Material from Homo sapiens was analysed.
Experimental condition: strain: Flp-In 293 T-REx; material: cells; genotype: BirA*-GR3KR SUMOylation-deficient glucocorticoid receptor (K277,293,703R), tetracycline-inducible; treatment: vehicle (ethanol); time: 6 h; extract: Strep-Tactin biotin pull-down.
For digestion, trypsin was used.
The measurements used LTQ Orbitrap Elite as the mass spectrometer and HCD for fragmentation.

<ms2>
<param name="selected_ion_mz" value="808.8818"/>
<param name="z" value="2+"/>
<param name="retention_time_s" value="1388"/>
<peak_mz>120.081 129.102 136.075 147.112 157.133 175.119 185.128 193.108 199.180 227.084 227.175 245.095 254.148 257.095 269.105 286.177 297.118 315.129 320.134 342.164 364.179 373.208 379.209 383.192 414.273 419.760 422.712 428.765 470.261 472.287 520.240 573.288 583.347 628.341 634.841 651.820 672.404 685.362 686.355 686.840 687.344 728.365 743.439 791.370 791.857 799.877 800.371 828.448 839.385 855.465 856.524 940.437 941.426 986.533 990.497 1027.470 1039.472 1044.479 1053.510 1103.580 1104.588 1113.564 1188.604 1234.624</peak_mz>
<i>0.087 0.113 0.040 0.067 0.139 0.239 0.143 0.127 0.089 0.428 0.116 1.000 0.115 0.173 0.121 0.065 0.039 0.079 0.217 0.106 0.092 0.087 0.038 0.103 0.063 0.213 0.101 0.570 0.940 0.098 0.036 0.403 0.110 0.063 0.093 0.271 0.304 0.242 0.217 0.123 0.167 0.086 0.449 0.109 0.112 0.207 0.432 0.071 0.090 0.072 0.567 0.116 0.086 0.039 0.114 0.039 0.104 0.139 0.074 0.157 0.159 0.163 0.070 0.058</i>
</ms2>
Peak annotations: 175.12 y1 +R; 379.21 y3 +FG; 573.29 y4 +H[Carbamidomethyl]; 422.71 y6 2+ +RD; 651.82 y10 2+; 315.13 b3 +QAD; 1044.48 b9; 941.43 y7-H2O; 1039.47 y8-NH3; 520.24 y8-NH3 2+; 297.12 b3-H2O; 799.88 precursor-H2O 2+; 800.37 precursor-NH3 2+; 120.08 F immonium
Possible identities:
1. QADVFPDRDH[Carbamidomethyl]FGR (tentative)
Neutral mass: 1615.749 Da